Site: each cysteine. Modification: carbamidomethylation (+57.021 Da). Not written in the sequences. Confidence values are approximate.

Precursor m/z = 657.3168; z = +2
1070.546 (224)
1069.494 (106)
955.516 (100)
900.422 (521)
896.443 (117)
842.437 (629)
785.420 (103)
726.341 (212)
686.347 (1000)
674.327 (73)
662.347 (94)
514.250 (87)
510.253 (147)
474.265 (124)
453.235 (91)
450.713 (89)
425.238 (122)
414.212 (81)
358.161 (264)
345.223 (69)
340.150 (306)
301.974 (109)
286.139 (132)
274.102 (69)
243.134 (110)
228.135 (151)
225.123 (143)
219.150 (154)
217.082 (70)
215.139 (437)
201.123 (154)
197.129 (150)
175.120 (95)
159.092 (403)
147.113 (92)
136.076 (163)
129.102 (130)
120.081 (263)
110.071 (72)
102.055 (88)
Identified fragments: {"immonium E": 102.055, "immonium W": 159.092, "y1": 175.120, "b3": 228.135, "b4": 414.212, "y7(2+)": 450.713, "y5": 674.327, "y7": 900.422}
ID: GAVWPESWPER
Probability: 90%
Other candidates: -
Modifications: none; Chemical formula: C61H84N16O17; Monoisotopic mass: 1312.6200 Da; Share of listed intensity explained: 20%; Bond coverage: 4 of 10; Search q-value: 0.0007; Residues whose order the peaks leave open: G1-V3, P5-E6, S7-E10
Likely also present: EIDIGVPDEIGR (2+, m/z 656.84): b2 243.134, y3 345.223, b3 358.161, y4 474.265, y6 686.347, y7 785.420, y8 842.437, y9 955.516, y10 1070.546

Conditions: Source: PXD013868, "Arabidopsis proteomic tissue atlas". Species: Arabidopsis thaliana. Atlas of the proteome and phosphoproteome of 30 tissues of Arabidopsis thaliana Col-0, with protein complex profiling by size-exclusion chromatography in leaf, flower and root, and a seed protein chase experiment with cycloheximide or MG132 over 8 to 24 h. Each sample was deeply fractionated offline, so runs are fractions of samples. Conditions of this sample: strain: Columbia-0; genotype: wild type. Digestion of the proteins employed trypsin. Instrument: Q Exactive HF, HCD.